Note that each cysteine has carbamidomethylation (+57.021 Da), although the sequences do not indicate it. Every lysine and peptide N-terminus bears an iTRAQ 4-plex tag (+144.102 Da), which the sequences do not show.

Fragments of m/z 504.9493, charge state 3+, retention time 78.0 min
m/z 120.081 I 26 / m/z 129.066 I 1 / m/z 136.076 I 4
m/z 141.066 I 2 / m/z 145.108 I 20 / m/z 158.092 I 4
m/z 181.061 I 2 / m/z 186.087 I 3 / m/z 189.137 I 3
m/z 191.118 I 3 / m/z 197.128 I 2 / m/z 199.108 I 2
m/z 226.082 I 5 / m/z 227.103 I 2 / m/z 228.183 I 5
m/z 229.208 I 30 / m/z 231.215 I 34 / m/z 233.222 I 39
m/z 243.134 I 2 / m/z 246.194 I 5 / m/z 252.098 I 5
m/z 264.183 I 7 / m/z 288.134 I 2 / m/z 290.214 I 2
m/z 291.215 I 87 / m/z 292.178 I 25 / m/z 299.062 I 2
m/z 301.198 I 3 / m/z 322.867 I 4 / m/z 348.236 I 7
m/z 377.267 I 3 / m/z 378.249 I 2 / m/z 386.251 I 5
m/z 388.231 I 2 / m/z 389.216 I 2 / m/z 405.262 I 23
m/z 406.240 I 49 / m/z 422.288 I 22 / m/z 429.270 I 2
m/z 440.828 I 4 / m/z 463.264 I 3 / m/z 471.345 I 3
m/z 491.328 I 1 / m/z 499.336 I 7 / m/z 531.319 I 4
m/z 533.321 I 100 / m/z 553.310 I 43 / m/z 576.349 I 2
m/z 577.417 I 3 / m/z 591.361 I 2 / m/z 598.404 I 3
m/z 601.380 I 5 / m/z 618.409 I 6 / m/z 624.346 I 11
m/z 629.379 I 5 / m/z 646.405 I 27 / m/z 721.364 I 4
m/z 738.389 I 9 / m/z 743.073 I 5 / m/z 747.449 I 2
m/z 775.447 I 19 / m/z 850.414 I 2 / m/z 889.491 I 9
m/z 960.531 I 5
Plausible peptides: {"FLQLENAFDK": "99%"}
Modified residues: only the fixed ones
Explained intensity: 68%
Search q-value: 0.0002
Species: Neisseria gonorrhoeae
Precursor neutral mass: 1511.826 Da
Order not fixed by the main ion series: none
Peak identities: 533.321 is b3; 291.215 is y1; 406.240 is y2; 553.310 is y3; 646.405 is b4; 120.081 is immonium F; 292.178 is b1; 405.262 is b2; 145.108 is intact tag; 775.447 is b5; 624.346 is y4; 738.389 is y5; 889.491 is b6; 264.183 is a1; 618.409 is a4; 960.531 is b7; 629.379 is b4-NH3; 721.364 is y5-NH3; 158.092 is int NA-CO; 186.087 is int NA; 377.267 is a2; 243.134 is int LE; 388.231 is y2-H2O; 747.449 is a5; 850.414 is y6-NH3; 389.216 is y2-NH3

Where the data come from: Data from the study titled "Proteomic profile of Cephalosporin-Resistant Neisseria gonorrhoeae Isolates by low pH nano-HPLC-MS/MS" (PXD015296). The specimen is from Neisseria gonorrhoeae. Cells grown 20 h on GC agar, lysed in urea/SDS with sonication, reduced, alkylated, acetone-precipitated, trypsin-digested, iTRAQ 4plex labelled and pooled; high-pH RP fractionation into 12 fractions; nano-LC C18 on Q Exactive. Sample details: material: cells; medium: GC agar; time: 20 h growth; extract: whole-cell lysate, tryptic peptides; itraq channels: reference strain ATCC 49226 (114) and three cephalosporin-resistant clinical isolates (115, 116, 117). Digestion: trypsin. MS instrument: Q Exactive.